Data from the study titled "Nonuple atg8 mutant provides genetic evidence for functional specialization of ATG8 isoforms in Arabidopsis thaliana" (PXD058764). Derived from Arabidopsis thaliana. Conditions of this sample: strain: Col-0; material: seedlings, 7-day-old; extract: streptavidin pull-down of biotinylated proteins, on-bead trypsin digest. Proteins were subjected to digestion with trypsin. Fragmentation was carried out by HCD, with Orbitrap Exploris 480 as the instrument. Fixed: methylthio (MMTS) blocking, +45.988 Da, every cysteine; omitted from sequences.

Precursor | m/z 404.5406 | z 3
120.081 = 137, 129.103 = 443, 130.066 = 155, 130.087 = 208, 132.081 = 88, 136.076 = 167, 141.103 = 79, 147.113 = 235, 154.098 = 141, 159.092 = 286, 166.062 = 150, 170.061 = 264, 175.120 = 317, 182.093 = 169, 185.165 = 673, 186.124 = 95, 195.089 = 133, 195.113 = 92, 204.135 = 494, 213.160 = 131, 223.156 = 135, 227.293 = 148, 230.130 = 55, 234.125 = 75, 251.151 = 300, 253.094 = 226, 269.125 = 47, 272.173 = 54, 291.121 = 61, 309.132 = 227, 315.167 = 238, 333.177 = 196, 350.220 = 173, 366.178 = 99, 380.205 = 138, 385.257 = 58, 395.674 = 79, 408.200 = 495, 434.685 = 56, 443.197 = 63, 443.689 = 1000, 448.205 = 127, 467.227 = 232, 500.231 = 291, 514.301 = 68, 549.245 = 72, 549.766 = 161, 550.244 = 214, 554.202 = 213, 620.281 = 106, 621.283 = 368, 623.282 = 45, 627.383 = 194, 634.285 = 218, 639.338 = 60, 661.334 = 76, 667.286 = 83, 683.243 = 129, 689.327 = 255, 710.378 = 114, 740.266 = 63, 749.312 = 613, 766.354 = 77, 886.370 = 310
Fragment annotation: 147.11 y1; 204.14 y2; 333.18 y3; 448.21 y4; 634.29 y5; 749.31 y6; 886.37 y7; 443.69 y7 2+; 500.23 y8 2+; 549.77 y9 2+; 213.16 b2; 129.10 y1-H2O; 130.09 y1-NH3; 186.12 y2-H2O; 315.17 y3-H2O; 309.13 y5-NH3 2+; 434.69 y7-H2O 2+; 185.17 a2; 223.16 int. LH-CO; 251.15 int. LH; 253.09 int. HD; 350.22 int. VLH; 366.18 int. LHD; 554.20 int. HDWN[+0.9840]; 159.09 W immonium
Peptide: IVLHDWN[+0.9840]EGK
ID confidence: 99%
Error: +1.4 ppm
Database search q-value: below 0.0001
Order not shown by the fragments: none